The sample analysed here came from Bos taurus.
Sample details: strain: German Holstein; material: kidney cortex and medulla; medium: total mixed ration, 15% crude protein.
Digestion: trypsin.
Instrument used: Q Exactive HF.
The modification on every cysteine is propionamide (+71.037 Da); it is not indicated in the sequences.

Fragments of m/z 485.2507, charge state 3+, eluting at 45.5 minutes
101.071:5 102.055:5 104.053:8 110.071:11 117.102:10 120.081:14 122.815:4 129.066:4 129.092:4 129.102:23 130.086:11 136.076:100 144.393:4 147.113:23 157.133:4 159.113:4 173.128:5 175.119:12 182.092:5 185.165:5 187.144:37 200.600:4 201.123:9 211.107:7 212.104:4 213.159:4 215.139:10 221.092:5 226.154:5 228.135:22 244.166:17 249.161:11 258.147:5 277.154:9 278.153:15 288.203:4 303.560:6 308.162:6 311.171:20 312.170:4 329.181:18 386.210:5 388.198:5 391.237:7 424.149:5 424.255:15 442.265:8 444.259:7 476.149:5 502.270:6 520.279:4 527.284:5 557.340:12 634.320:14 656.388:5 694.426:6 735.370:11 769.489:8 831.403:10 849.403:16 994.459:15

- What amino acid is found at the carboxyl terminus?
  Residue: lysine (K).

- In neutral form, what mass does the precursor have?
  1452.730 Da, from (m/z − 1.00728) × 3.

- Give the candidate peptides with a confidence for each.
  VQTIYGGTNEIMK (99%)

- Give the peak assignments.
  y1 = 147.113 | y2 = 278.153 | y3 = 391.237 | y4 = 520.279 | y5 = 634.320 | y6 = 735.370 | y8 = 849.403 | b2 = 228.135 | b3 = 329.181 | b4 = 442.265 | y1-H2O = 129.102 | y1-NH3 = 130.086 | y4-H2O = 502.270 | y8-H2O = 831.403 | y9-H2O = 994.459 | b2-NH3 = 211.107 | b3-H2O = 311.171 | b4-H2O = 424.255 | internal TI-CO = 187.144 | internal TI = 215.139 | internal YG = 221.092 | internal IY-CO = 249.161 | internal IY = 277.154 | Q immonium = 101.071 | E immonium = 102.055 | M immonium = 104.053 | Y immonium = 136.076

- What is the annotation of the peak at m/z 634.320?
  That peak, m/z 634.320, is y5: the last 5 residues (NEIMK), charge 1+.

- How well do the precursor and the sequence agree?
  Referenced to the computed m/z of 485.2500, the error is +1.4 ppm.

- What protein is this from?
  Long-chain specific acyl-CoA dehydrogenase, mitochondrial (ACADL, A0AAA9U0U6), residues 410 to 422.